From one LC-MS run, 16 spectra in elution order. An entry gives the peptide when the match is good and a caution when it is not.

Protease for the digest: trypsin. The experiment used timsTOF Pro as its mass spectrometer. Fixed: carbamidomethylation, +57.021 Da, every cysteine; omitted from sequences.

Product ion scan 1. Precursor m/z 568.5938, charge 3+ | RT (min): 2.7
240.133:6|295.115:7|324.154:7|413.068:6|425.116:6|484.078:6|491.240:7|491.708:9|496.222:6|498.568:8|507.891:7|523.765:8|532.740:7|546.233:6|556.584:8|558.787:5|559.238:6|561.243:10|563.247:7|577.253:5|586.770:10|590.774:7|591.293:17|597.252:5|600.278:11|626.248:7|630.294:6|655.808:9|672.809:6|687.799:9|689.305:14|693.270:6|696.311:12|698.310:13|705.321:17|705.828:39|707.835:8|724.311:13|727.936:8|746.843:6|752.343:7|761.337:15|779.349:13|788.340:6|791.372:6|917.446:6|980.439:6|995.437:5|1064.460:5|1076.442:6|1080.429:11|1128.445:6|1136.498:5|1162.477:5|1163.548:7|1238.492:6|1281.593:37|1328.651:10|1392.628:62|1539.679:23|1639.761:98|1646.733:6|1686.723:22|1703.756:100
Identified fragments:
mz,ion
295.115,b_2
491.240,y_8++
577.253,b_5-H2O
590.774,y_10++
693.270,b_11++
696.311,y_12-H2O++
705.321,y_12++
724.311,y_6
917.446,y_8-CH4SO
980.439,b_8
1238.492,b_10-H2O
1281.593,y_11
1392.628,y_12-NH3
1539.679,y_13-NH3
1703.756,p
Proposed sequence: FM(ox)QTAQEKM(ox)EEATK [0.90]

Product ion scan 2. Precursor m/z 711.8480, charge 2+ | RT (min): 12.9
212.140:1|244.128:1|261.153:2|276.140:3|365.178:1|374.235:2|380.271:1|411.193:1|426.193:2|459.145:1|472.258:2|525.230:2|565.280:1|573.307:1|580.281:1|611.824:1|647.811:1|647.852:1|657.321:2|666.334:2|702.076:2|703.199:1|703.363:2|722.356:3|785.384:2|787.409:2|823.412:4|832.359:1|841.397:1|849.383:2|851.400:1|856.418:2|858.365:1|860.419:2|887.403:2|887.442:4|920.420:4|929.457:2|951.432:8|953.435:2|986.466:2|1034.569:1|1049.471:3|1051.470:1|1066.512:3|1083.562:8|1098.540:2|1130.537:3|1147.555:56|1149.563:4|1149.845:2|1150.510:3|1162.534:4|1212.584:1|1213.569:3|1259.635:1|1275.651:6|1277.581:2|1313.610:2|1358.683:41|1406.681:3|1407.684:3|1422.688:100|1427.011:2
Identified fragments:
mz,ion
244.128,y_2-NH3
261.153,y_2
276.140,b_2
374.235,y_3
472.258,b_4
525.230,b_9++
565.280,y_10-H2O++
573.307,b_5
785.384,b_7-CH4SO
832.359,b_7-NH3
849.383,b_7
856.418,b_8-CH4SO
887.442,y_8-CH4SO
920.420,b_8
951.432,y_8
1049.471,b_9
1083.562,y_10-CH4SO
1098.540,b_10-CH4SO
1130.537,y_10-NH3
1147.555,y_10
1162.534,b_10
1212.584,b_11-CH4SO
1275.651,y_11
1422.688,p
Proposed sequence: M(ox)KPVTEM(ox)AEINK [0.99]

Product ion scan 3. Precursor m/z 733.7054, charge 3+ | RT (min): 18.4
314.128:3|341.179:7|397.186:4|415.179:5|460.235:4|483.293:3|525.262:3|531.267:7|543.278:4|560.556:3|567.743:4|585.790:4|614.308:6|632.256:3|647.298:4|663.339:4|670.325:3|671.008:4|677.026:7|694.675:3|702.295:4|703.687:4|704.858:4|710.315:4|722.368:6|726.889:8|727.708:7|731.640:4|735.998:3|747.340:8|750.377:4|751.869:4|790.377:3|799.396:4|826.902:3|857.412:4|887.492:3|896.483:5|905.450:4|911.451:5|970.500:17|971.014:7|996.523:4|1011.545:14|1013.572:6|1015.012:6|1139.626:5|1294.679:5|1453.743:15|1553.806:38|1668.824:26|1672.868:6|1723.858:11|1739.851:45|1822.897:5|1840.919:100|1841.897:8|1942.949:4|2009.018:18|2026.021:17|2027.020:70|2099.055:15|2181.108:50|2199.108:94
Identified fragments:
mz,ion
341.179,b_4-H2O
415.179,TPSE internal
460.235,b_5
483.293,y_5
531.267,b_6
585.790,b_12-H2O++
726.889,y_14++
727.708,p-H2O+++
747.340,b_8
896.483,y_9-H2O
970.500,y_19++
1011.545,y_10
1139.626,y_11
1553.806,y_15
1668.824,y_16
1739.851,y_17
1822.897,y_18-H2O
1840.919,y_18
2009.018,y_20-H2O
2027.020,y_20
2199.108,p
Proposed sequence: TASVTADTPSEKPESSKPAAPK [0.90]

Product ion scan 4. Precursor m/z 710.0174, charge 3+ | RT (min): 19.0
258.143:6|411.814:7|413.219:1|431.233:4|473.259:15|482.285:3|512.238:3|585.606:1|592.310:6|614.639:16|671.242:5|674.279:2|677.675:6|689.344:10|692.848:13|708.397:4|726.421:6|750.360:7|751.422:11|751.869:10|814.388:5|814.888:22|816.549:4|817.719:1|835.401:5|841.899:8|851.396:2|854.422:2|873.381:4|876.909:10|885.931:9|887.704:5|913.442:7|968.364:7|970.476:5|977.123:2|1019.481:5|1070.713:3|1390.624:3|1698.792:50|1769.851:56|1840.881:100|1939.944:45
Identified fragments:
mz,ion
258.143,SVA internal
482.285,y_4-NH3
592.310,y_11++
692.848,y_13++
750.360,y_14++
751.422,y_7-NH3
814.388,y_15++
876.909,y_17-NH3++
970.476,y_19++
1698.792,y_16
1769.851,y_17
1840.881,y_18
1939.944,y_19
Proposed sequence: TSVAAAQDNSNTAEPTAPARR [0.90]

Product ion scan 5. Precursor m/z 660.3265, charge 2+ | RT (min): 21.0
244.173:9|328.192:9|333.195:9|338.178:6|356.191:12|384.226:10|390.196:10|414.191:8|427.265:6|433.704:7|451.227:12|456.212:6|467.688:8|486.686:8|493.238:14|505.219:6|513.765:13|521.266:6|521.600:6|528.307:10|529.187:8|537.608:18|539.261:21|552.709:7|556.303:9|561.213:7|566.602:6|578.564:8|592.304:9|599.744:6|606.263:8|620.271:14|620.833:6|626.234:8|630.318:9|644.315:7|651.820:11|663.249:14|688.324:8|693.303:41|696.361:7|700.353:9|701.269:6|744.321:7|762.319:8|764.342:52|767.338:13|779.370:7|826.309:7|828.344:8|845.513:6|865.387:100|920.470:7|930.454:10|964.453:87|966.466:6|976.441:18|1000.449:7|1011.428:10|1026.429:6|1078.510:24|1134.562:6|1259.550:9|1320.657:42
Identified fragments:
mz,ion
338.178,b_4-H2O
356.191,b_4
390.196,y_4
505.219,y_5
556.303,b_6
606.263,y_6
651.820,p-NH3++
693.303,y_7
696.361,b_8-H2O
764.342,y_8
865.387,y_9
930.454,b_10
964.453,y_10
1134.562,y_12
Proposed sequence: ANGLVTASTDADGK [0.99]

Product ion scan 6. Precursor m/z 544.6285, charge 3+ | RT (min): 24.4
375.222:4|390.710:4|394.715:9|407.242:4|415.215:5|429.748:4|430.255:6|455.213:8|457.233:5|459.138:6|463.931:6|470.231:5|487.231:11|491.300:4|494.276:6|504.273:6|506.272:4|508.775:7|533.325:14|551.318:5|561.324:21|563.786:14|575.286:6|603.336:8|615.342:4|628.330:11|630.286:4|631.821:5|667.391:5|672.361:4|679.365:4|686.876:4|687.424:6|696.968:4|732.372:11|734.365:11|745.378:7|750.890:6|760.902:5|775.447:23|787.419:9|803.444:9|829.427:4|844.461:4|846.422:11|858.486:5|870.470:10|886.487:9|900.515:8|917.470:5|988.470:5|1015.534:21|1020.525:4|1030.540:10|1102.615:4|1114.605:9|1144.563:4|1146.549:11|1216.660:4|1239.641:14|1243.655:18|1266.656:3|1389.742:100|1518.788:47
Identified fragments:
mz,ion
375.222,y_3
415.215,y_7++
455.213,PEVE internal
487.231,y_4-NH3
504.273,y_4
506.272,b_9-H2O++
561.324,PVRAH internal
603.336,y_5
686.876,y_12-NH3++
732.372,y_6
750.890,y_13-H2O++
803.444,b_7
829.427,y_7
900.515,b_8
1239.641,b_11-H2O
1389.742,y_12
1518.788,y_13
Proposed sequence: IEPVRAHPEVEVEK [0.99]

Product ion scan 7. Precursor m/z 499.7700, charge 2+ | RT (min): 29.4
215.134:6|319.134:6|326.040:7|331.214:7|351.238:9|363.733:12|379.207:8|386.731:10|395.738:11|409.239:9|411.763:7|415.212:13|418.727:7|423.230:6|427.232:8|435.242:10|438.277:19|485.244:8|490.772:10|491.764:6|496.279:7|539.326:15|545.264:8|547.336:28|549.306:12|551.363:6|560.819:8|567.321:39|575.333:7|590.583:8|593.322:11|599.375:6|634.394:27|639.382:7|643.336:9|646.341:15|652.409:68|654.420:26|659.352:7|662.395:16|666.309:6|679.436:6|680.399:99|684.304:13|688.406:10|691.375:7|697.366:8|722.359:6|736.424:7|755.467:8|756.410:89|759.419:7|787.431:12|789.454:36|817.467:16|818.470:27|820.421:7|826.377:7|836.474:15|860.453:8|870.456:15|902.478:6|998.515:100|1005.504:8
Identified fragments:
mz,ion
215.134,a_2
319.134,y_2
409.239,b_7++
435.242,y_7++
438.277,LPRA internal
485.244,y_4-H2O
490.772,p-H2O++
496.279,b_4
539.326,a_5
549.306,b_5-H2O
567.321,b_5
575.333,PRAIH internal
652.409,a_6
659.352,y_5
662.395,b_6-H2O
680.399,b_6
756.410,y_6
817.467,b_7
Proposed sequence: ELPRAIHY [0.99]

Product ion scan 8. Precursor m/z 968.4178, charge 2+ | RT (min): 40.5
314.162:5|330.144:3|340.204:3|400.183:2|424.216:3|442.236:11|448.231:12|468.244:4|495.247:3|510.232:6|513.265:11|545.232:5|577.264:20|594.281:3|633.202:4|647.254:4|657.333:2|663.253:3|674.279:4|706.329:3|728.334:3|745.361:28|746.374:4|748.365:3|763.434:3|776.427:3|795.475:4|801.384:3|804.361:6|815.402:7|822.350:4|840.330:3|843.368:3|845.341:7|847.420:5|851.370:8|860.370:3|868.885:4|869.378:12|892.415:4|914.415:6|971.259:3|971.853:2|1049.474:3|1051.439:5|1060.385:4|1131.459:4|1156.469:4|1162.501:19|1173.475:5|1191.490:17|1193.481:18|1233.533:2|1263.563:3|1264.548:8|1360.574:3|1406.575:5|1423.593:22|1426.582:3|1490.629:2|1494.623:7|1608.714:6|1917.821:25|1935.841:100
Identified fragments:
mz,ion
424.216,b_5-H2O
442.236,b_5
448.231,y_3
495.247,b_6-H2O
513.265,b_6
728.334,y_6-NH3
745.361,y_6
804.361,y_14++
860.370,y_15-NH3++
868.885,y_15++
1162.501,y_10
1173.475,b_12-H2O
1191.490,b_12
1263.563,y_11
1406.575,y_12-NH3
1423.593,y_12
1494.623,y_13
1935.841,p
Proposed sequence: GAAEIACTNDSTPAELCR [0.90]

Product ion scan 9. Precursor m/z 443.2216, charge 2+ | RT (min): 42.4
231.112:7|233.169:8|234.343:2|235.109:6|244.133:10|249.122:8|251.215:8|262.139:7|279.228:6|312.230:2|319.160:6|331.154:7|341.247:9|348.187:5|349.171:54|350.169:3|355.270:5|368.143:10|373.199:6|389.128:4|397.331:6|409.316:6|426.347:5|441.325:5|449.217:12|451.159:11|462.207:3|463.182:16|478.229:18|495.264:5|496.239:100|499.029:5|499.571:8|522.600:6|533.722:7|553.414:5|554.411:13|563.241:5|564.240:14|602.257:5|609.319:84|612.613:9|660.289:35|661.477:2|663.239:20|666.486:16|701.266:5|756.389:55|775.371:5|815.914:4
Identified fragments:
mz,ion
235.109,FS internal
249.122,a_2
262.139,y_2
349.171,y_3
478.229,y_4-H2O
496.239,y_4
609.319,y_5
756.389,y_6
Proposed sequence: EFIFSDK [0.99]

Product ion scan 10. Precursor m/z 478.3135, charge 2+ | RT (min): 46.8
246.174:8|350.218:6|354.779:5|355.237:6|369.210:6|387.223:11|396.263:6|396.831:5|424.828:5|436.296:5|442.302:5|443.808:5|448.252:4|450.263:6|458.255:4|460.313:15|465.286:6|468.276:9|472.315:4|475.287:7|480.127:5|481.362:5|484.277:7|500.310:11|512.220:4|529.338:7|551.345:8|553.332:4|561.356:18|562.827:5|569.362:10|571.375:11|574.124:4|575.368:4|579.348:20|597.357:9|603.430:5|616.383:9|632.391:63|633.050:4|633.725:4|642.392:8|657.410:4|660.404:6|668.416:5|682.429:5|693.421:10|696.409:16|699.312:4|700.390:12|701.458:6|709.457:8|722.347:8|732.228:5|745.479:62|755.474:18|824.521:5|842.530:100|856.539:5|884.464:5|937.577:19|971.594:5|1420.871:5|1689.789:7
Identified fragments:
mz,ion
387.223,IATT internal
442.302,y_4-H2O
460.313,y_4
484.277,PIATT internal
561.356,y_5
569.362,a_6
579.348,b_6-H2O
597.357,b_6
632.391,y_6
745.479,y_7
824.521,y_8-H2O
842.530,y_8
Proposed sequence: LPIATTIVK [0.99]

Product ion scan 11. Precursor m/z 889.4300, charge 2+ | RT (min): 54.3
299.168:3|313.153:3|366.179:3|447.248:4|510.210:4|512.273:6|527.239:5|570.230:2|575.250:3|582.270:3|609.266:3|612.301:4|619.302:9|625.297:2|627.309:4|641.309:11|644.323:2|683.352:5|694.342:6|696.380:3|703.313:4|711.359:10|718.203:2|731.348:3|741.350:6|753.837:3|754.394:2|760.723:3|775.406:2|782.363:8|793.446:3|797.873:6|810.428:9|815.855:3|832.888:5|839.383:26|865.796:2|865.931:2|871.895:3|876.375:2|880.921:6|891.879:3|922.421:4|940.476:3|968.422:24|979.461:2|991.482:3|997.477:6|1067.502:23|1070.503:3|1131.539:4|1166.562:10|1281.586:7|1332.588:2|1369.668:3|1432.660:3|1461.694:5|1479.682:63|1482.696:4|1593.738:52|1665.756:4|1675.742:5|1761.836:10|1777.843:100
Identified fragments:
mz,ion
299.168,b_3
447.248,y_4
612.301,b_6
619.302,y_6
641.309,y_12++
694.342,b_7-NH3
711.359,b_7
731.348,y_14-H2O++
782.363,y_7
810.428,b_8
832.888,y_16++
839.383,y_8
880.921,p-NH3++
968.422,y_9
979.461,b_10-NH3
1067.502,y_10
1166.562,y_11
1281.586,y_12
1461.694,y_14-H2O
1479.682,y_14
1593.738,y_15
1777.843,p
Proposed sequence: IANPTDVVEGYGDVSNK [0.99]

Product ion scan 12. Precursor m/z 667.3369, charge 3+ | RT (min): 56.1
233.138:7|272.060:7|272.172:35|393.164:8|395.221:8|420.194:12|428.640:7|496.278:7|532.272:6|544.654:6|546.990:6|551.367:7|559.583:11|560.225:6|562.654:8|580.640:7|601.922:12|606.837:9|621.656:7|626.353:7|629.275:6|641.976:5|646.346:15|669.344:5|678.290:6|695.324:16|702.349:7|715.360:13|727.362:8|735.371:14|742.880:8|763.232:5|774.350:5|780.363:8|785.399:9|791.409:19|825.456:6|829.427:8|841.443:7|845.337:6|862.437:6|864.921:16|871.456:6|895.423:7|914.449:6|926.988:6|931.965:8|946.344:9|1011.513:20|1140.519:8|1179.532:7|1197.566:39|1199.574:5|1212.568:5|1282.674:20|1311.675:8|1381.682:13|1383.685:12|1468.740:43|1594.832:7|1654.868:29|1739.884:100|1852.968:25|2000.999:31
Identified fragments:
mz,ion
272.172,y_2
532.272,b_5
669.344,PELIDT internal
791.409,y_14++
864.921,b_16++
926.988,y_17++
1282.674,y_11
1468.740,y_13
1739.884,y_16
1852.968,y_17
Proposed sequence: M(ox)LSAIGEPELIDTARDPR [0.90]

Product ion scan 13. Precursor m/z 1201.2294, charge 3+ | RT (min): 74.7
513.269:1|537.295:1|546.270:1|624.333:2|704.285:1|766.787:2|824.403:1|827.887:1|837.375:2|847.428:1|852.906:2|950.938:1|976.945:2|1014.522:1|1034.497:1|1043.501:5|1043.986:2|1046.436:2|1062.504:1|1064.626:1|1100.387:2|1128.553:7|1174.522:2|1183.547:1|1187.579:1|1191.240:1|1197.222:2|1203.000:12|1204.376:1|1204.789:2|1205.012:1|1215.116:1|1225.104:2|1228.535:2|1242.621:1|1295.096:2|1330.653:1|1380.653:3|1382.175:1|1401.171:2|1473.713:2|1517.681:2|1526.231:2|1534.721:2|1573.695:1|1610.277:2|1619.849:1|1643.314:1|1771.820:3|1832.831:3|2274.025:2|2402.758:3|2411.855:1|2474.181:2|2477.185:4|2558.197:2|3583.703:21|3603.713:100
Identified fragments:
mz,ion
537.295,y_5
624.333,y_6
827.887,b_16-H2O++
1014.522,y_10
1034.497,b_20-H2O++
1043.501,b_20++
1128.553,y_11
1174.522,b_10
1573.695,b_15
1771.820,b_17
2474.181,b_24
Proposed sequence: GDFRNNVNEQPGSASVVQSVSTSLNGLGYSGIGYK [0.60]

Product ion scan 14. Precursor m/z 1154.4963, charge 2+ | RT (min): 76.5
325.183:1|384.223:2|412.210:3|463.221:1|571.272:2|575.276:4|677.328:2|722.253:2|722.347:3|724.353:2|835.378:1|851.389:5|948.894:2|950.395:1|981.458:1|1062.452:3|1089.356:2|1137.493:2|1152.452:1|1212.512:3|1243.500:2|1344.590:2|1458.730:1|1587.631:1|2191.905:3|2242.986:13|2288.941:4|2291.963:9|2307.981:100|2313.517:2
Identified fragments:
mz,ion
384.223,a_4
412.210,b_4
575.276,b_5
722.347,b_6
724.353,y_6
835.378,y_7-H2O
851.389,b_7
948.894,y_15++
981.458,y_8
1062.452,y_17++
1212.512,b_10
1243.500,y_10
2307.981,p
Proposed sequence: SPNIYFEDVM(ox)DQEDDFISK [0.90]

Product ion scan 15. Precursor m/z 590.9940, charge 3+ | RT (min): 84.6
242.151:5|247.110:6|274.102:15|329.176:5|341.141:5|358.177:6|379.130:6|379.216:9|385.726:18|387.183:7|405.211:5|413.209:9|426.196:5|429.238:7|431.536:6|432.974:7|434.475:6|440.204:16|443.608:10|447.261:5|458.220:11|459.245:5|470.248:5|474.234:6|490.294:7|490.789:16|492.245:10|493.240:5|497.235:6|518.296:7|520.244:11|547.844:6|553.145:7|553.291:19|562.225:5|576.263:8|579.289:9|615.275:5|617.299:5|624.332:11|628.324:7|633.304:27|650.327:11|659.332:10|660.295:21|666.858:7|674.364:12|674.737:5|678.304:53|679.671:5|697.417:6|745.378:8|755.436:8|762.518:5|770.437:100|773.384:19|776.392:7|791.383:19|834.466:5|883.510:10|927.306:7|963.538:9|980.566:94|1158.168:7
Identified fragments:
mz,ion
274.102,b_3
341.141,PEN internal
385.726,y_7++
405.211,ALGY internal
440.204,b_5-H2O
458.220,b_5
490.789,y_9++
497.235,b_6-H2O
553.291,PENVI internal
624.332,PENVIA internal
660.295,b_7-H2O
678.304,b_7
770.437,y_7
773.384,b_8-H2O
791.383,b_8
883.510,y_8
963.538,y_9-NH3
980.566,y_9
Proposed sequence: SADALGYIPLPENVIAK [0.90]

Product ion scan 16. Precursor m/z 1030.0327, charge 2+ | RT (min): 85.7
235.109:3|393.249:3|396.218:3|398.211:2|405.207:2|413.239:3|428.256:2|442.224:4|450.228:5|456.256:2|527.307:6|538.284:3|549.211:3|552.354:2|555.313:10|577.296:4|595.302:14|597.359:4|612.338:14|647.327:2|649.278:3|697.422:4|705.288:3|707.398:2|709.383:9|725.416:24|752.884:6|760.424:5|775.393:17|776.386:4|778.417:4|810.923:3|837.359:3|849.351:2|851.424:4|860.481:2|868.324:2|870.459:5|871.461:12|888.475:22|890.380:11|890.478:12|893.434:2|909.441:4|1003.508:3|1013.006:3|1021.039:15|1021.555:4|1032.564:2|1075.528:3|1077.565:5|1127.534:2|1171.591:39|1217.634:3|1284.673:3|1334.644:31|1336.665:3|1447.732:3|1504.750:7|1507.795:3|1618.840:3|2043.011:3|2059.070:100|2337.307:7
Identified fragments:
mz,ion
413.239,ELGI internal
442.224,b_4
450.228,y_4
538.284,b_5-NH3
555.313,b_5
577.296,y_11-H2O++
595.302,b_6-NH3
612.338,b_6
697.422,a_7
707.398,b_7-H2O
725.416,b_7
752.884,y_14++
775.393,y_7
860.481,a_8
870.459,b_8-H2O
871.461,b_8-NH3
888.475,b_8
1003.508,y_9
1021.039,p-H2O++
1171.591,y_11
1284.673,b_12
1334.644,y_12
1447.732,y_13
1504.750,y_14
2059.070,p
Proposed sequence: QIAELGIYPAIDPLDSTSR [0.90]